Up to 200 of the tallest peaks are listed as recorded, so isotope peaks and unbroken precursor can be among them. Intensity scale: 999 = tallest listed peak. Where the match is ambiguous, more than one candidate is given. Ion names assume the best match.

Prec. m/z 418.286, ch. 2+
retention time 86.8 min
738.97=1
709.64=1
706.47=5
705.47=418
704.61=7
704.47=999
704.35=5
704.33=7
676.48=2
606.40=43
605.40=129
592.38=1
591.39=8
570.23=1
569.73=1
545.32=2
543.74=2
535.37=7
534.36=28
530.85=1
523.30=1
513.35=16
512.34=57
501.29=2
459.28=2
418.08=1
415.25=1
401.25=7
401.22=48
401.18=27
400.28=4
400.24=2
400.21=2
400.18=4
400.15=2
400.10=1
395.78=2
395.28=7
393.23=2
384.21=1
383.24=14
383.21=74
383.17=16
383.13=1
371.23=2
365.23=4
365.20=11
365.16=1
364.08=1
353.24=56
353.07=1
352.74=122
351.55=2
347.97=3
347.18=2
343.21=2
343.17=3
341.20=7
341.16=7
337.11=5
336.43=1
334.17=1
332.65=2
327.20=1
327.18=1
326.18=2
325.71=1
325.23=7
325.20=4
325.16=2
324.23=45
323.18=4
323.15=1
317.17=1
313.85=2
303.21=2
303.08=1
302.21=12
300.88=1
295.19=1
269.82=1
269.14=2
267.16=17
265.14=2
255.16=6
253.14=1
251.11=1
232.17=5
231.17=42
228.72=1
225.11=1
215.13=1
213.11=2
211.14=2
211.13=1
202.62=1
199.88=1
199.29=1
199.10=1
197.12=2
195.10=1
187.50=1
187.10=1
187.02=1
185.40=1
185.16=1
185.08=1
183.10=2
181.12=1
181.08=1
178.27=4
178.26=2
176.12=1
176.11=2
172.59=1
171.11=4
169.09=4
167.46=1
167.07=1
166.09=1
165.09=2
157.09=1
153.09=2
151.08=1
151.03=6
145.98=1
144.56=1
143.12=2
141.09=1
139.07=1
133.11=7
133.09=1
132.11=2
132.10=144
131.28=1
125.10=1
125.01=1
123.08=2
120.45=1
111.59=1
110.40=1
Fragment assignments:
ion	m/z
y1	132.10
y2	231.17
y3	302.21
y5	512.34
b2	211.14
b3	324.23
b5	534.36
b6	605.40
b7	704.47
a7	676.48
internal AV-CO	143.12
internal AV	171.11
internal PIPLAV	591.39
y1 M+1	133.11
y2 M+1	232.17
b3 M+1	325.23
y5 M+1	513.35
b5 M+1	535.37
internal PIPLAV M+1	592.38
b6 M+1	606.40
b7 M+1	705.47
b7 M+2	706.47
Peptide call: IPIPLAVI
Posterior probability: 0.75
Could also be: IPLPLAVL, 0.20
These differ only by I and L, which have the same mass.
Neutral mass: 834.557 Da

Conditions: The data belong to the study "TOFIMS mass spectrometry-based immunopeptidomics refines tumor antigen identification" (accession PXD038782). Organism of origin: Homo sapiens. Sample conditions: extract: HLA ligand immunoaffinity purification; method: Orbitrap Fusion Lumos DDA. There was no protease digestion in this experiment. Method used for fragmentation: CID.